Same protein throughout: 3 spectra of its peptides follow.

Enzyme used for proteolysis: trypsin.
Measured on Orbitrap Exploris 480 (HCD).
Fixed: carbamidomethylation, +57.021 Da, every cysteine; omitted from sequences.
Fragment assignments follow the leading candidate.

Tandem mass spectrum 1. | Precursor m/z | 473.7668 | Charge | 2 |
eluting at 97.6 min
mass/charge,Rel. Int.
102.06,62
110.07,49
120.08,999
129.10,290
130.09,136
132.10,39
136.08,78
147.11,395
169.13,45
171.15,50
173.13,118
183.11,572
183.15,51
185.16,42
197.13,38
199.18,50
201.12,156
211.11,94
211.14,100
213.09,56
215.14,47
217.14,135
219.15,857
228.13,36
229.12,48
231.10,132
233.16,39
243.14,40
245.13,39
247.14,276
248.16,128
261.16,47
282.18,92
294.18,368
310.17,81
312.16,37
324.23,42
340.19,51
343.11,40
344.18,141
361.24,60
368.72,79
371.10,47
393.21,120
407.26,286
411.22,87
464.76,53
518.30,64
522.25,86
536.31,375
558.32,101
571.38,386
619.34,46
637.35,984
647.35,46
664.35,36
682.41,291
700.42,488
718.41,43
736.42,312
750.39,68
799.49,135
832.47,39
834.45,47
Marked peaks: 120.08 = Imm-F | 637.35 = y5 | 183.11 = a2 | 147.11 = y1 | 536.31 = y4 | 294.18 = y2 | 736.42 = y6 | 129.10 = y1-H2O | 407.26 = y3 | 201.12 = internal-VT | 344.18 = internal-TEL | 130.09 = y1-NH3 | 231.10 = internal-TE | 393.21 = b4-H2O | 173.13 = internal-VT-CO | 211.11 = b2 | 282.18 = a3 | 411.22 = b4 | 522.25 = b5-H2O | 310.17 = b3 | 368.72 = y6 2+ | 518.30 = y4-H2O | 102.06 = Imm-E | 213.09 = internal-TE-H2O | 464.76 = precursor-H2O 2+ | 261.16 = internal-LF | 619.34 = y5-H2O | 718.41 = y6-H2O | 233.16 = internal-LF-CO
Best candidate: (pyro)-QVVTELFK
Match probability: 99%
Likely co-fragmented peptide: FVEPLITK (2+, m/z 473.78): 247.14 = b2 | 248.16 = y2 | 361.24 = y3 | 571.38 = y5 | 700.42 = y6 | 799.49 = y7

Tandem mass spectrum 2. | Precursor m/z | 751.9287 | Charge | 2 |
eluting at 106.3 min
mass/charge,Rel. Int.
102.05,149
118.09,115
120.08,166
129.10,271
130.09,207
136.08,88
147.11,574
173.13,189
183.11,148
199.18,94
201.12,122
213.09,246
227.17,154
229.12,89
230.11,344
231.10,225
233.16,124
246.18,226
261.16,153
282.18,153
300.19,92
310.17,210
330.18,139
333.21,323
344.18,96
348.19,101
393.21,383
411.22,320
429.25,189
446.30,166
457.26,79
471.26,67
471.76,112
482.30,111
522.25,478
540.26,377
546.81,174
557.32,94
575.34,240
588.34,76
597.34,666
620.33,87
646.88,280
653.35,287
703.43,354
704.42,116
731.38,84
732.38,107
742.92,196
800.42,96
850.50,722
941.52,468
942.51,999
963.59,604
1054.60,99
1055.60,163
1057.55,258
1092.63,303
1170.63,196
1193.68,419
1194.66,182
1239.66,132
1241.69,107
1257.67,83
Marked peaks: 850.50 = y7 | 597.34 = y10 2+ | 963.59 = y8 | 147.11 = y1 | 522.25 = b5-H2O | 1193.68 = y10 | 393.21 = b4-H2O | 540.26 = b5 | 703.43 = y6 | 333.21 = y3 | 411.22 = b4 | 1092.63 = y9 | 653.35 = b6 | 646.88 = y11 2+ | 129.10 = y1-H2O | 1057.55 = b9 | 213.09 = internal-TE-H2O | 575.34 = y5 | 246.18 = y2 | 231.10 = internal-TE | 310.17 = b3 | 130.09 = y1-NH3 | 742.92 = precursor-H2O 2+ | 1170.63 = b10 | 173.13 = internal-VT-CO | 546.81 = y9 2+ | 446.30 = y4 | 120.08 = Imm-F | 282.18 = a3 | 102.05 = Imm-E | 183.11 = a2 | 1239.66 = b11-H2O | 201.12 = internal-VT | 482.30 = y8 2+ | 800.42 = b7 | 344.18 = internal-TEL | 557.32 = y5-H2O | 300.19 = internal-VVT | 620.33 = b11-H2O 2+ | 1257.67 = b11 | 588.34 = y10-H2O 2+
Best candidate: (pyro)-QVVTELFKEISVK
Match probability: 99%
Likely co-fragmented peptide: FLSVLPLGGNNITR (2+, m/z 750.93): 261.16 = b2 | 348.19 = b3 | 731.38 = y7 | 941.52 = y9 | 1054.60 = y10

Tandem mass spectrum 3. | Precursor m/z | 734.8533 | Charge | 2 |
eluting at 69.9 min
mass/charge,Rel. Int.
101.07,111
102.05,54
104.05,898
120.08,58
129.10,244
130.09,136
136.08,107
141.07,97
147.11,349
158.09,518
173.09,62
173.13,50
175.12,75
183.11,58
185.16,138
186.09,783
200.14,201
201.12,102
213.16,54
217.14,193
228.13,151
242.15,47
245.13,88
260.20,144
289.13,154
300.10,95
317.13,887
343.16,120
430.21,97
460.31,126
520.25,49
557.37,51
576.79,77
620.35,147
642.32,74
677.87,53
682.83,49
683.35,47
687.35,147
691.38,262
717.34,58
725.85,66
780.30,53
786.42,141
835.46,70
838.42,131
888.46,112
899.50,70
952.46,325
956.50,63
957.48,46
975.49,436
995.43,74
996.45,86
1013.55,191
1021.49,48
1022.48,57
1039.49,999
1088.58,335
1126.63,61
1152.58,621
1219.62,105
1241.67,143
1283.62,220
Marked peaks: 1039.49 = y9 | 104.05 = Imm-M | 317.13 = b3 | 186.09 = b2 | 1152.58 = y10 | 158.09 = a2 | 975.49 = y9-CH4SO | 147.11 = y1 | 1088.58 = y10-CH4SO | 952.46 = y8 | 691.38 = y6 | 129.10 = y1-H2O | 1283.62 = y11 | 217.14 = internal-ML-CO | 289.13 = a3 | 620.35 = y5 | 260.20 = y2 | 130.09 = y1-NH3 | 838.42 = y7 | 460.31 = y4 | 888.46 = y8-CH4SO | 1219.62 = y11-CH4SO | 201.12 = internal-LS | 430.21 = b4 | 300.10 = b3-NH3 | 245.13 = internal-ML | 576.79 = y10 2+ | 183.11 = internal-LS-H2O | 173.13 = internal-LS-CO | 520.25 = y9 2+ | 1021.49 = y9-H2O
Best candidate: NAMLSNM(ox)ACSLIK
Match probability: 99%

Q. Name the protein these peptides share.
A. Large ribosomal subunit protein bL17 (rplQ, A0A139L2S4, Bacteroides intestinalis).

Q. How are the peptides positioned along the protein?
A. NAMLSNMACSLIK (18-30), QVVTELFK (74-81), QVVTELFKEISVK (74-86).

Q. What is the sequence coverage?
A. 26/169 residues (15%).